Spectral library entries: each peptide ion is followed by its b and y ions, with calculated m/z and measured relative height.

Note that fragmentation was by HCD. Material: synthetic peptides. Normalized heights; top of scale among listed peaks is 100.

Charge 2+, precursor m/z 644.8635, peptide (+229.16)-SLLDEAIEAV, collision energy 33
118.0863	11	y1+
189.1234	13	y2+
318.1660	3	y3+
543.3704	7	b3+
658.3973	13	b4+
787.4399	32	b5+
858.4770	100	b6+
971.5611	21	b7+
1100.6036	10	b8+
1171.6407	1	b9+

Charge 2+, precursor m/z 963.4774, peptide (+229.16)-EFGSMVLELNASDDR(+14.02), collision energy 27
189.1346	68	y1+
304.1616	100	y2+
359.2128	45	b1+
506.2812	27	b2+
563.3027	13	b3+
650.3347	21	b4+
691.3005	12	y6+
781.3752	23	b5+
804.3846	30	y7+
880.4436	46	b6+
933.4272	25	y8+
993.5276	27	b7+
1046.5112	35	y9+
1122.5703	30	b8+
1145.5797	15	y10+
1349.6973	15	b10+
1420.6737	22	y13+
1567.7421	20	y14+
1622.7933	40	b13+
1737.8203	27	b14+

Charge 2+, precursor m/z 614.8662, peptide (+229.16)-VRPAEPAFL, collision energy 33
132.1019	6	y1+
279.1703	42	y2+
327.2184	3	b4++
329.2386	3	b1+
350.2074	1	y3+
391.7397	50	b5++
440.2661	25	b6++
447.2602	17	y4+
475.7847	71	b7++
485.3397	4	b2+
549.3189	100	b8++
653.4296	3	b4+
744.3926	2	y7+
782.4722	26	b5+
900.4938	3	y8+
950.5621	38	b7+
1097.6305	6	b8+

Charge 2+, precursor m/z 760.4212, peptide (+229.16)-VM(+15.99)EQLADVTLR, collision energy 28
175.1190	36	y1+
288.2030	4	y2+
329.2386	34	b1+
389.2507	5	y3+
476.2740	6	b2+
488.3191	100	y4+
603.3461	4	y5+
605.3166	8	b3+
674.3832	6	y6+
733.3752	5	b4+
787.4672	3	y7+
846.4592	3	b5+
915.5258	7	y8+
917.4964	3	b6+
1032.5233	25	b7+
1044.5684	3	y9+
1131.5917	2	b8+
1191.6038	4	y10+
1232.6394	2	b9+
1345.7235	3	b10+

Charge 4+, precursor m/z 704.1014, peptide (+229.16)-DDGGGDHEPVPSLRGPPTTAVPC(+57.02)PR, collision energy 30
175.1190	10	y1+
265.1312	1	y4++
272.1717	3	y2+
345.1971	7	b1+
442.1908	57	b7++
460.2241	9	b2+
506.7121	43	b8++
517.2455	1	b3+
529.2551	12	y4+
548.2844	2	y10++
555.2385	15	b9++
574.2670	2	b4+
604.7727	4	b10++
628.3235	2	y5+
631.2885	5	b5+
654.8457	1	y12++
690.0301	1	y19+++
711.3878	1	y13++
746.3154	63	b6+
754.9037	2	y14++
800.4083	2	y7+
803.4301	51	y15++
852.9644	5	y16++
883.3743	4	b7+
901.4907	100	y17++
966.0120	7	y18++
998.5088	2	y9+
1012.4169	3	b8+
1095.5615	3	y10+
1152.5830	6	y11+

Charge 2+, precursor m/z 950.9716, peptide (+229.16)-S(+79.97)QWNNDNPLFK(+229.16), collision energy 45
376.2757	100	y1+
397.1686	15	b1+
523.3442	79	y2+
525.2272	4	b2+
636.4282	13	y3+
711.3065	2	b3+
733.4810	57	y4+
847.5239	13	y5+
1076.5938	2	y7+

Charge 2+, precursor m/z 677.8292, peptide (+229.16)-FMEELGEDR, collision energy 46
175.1190	100	y1+
290.1459	38	y2+
377.2386	47	b1+
419.1885	3	y3+
476.2100	8	y4+
508.2791	29	b2+
589.2940	18	y5+
637.3217	45	b3+
718.3366	8	y6+
766.3643	35	b4+
847.3792	3	y7+
879.4484	3	b5+
936.4698	3	b6+
978.4197	4	y8+